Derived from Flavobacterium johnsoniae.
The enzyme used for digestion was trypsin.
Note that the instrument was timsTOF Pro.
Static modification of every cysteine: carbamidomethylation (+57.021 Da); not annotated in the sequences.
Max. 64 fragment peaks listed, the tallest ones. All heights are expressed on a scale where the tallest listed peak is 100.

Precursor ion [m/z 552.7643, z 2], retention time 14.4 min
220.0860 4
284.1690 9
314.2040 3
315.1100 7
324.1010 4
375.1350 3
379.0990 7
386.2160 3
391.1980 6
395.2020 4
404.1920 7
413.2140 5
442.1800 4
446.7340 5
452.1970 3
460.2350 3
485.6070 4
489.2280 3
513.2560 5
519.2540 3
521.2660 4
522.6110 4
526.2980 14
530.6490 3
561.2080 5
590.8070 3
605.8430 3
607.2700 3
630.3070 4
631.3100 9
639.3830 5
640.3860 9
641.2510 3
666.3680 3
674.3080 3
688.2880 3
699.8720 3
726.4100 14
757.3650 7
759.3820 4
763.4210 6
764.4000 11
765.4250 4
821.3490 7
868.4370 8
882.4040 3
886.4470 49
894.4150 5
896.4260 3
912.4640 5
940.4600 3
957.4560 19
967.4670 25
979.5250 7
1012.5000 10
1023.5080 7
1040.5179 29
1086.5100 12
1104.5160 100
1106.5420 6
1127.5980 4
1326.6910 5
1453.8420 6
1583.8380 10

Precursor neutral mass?
1103.514 Da [(m/z − 1.00728) × 2].

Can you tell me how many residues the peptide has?
Residues: 9.

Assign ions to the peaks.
{"y2 +HK": 284.1690, "y3 +E": 413.2140, "y4 +I": 526.2980, "y5 +L": 639.3830, "y6 +S": 726.4100, "y7 +C": 886.4470, "b7": 821.3490, "y3-H2O": 395.2020, "y7-H2O": 868.4370, "y8-NH3": 940.4600, "b3-CH4SO": 315.1100, "b5-H2O": 561.2080, "b6-H2O": 674.3080, "b8-CH4SO": 894.4150, "precursor": 1104.5160}

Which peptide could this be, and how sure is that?
1. M(+15.99)ACSLIEHK (prob. 99%)

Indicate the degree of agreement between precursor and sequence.
Using the theoretical m/z of 552.7625, one obtains an error of +3.3 ppm.

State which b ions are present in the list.
b7.

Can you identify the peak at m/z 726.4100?
Peak at m/z 726.4100, assigned y6: the last 6 residues (SLIEHK), charge 1+.